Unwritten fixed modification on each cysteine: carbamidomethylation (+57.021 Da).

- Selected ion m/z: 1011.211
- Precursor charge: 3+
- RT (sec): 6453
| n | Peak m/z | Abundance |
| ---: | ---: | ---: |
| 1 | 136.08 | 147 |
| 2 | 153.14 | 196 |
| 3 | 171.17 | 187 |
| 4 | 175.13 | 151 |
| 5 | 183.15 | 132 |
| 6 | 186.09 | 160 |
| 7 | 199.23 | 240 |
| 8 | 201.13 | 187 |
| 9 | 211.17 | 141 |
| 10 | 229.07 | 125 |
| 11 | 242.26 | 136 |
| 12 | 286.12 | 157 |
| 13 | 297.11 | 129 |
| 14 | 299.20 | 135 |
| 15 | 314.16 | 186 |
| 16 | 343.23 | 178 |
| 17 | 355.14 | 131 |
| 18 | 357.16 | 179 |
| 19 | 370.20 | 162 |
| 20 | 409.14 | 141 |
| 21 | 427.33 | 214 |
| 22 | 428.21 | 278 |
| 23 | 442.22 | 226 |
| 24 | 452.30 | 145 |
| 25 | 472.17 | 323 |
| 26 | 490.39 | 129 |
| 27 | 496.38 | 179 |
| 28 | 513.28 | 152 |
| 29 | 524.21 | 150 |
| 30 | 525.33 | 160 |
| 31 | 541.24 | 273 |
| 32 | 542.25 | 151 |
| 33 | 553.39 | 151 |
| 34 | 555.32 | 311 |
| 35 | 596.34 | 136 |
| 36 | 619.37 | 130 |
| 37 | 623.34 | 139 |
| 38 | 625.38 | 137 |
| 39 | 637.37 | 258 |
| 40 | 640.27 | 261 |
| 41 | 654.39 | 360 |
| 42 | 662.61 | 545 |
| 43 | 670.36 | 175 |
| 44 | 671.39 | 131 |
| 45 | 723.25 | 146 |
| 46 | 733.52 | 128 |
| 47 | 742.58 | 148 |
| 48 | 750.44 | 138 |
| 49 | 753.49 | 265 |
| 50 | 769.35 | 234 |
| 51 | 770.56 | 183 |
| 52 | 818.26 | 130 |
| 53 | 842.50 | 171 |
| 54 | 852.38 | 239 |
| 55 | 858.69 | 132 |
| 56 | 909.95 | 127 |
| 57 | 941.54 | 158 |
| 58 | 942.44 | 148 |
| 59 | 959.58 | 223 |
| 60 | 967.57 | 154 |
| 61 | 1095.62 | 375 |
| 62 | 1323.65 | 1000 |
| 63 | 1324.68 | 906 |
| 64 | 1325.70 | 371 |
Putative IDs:
1. VVLDNVFATPLLQQGIPMGADVVVYSGTK (very strong, 99%)
Molecular formula: C138H223N33O41S
Calculated mass: 3030.6100 Da
Explained intensity: 47%
Bond coverage: 13 of 28
Protein: O-succinylhomoserine sulfhydrylase (metZ, I7FEA6)
Organism: Mycolicibacterium smegmatis
Precursor neutral mass: 3030.611 Da
Residues the ladder does not order: L3-D4, F7-T9, P10-I16, P17-M18, G19-A20, Y25-S26, G27-K29
Marked peaks: 136.08 = Imm-Y, 153.14 = y3 2+, 171.17 = a2, 199.23 = b2, 427.33 = b4, 541.24 = b5, 555.32 = y5, 623.34 = b6-NH3, 637.37 = y6-NH3, 640.27 = b6, 654.39 = y6, 662.61 = y13 2+, 753.49 = y7, 852.38 = y8, 941.54 = b9-H2O, 959.58 = b9, 967.57 = y9, 1095.62 = y11, 1323.65 = y13, 1324.68 = y13 13C

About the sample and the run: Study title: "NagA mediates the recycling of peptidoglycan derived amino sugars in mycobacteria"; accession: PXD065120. Organism of origin: Mycolicibacterium smegmatis. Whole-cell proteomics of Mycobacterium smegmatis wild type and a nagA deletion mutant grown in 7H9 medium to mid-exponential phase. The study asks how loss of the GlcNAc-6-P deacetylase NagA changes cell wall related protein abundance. Cells grown in 7H9 to OD600 0.8, lysed by lysozyme, bead-beating and sonication; proteins run briefly on SDS-PAGE, in-gel trypsin digestion; nanoLC on Orbitrap Fusion, HCD, label-free. Experimental condition: material: whole cells; medium: Middlebrook 7H9; time: mid-exponential phase (OD600 0.8); genotype: nagA deletion mutant. The digest was prepared with trypsin. The instrument in this experiment was Orbitrap Fusion. Fragment tolerance: 0.5 m/z.